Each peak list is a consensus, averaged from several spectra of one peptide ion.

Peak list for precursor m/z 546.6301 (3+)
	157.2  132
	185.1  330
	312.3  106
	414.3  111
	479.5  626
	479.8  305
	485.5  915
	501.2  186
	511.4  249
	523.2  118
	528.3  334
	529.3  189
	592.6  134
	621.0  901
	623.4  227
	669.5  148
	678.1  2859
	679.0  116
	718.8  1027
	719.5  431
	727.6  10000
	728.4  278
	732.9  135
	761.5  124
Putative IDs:
1) AIVNGQVEGFPTHLR (99%)
Peak annotations: {"623.4": "y5", "528.3": "y9(2+)", "621.0": "y11(2+)", "678.1": "y12(2+)", "727.6": "y13(2+)", "485.5": "y13(3+)", "185.1": "b2", "718.8": "y13-H2O(2+) or y13-NH3(2+)"}

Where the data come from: The sample is from Schizosaccharomyces pombe. The fragments were produced by CID. Fragment masses are of low resolution, good to about 0.5 m/z.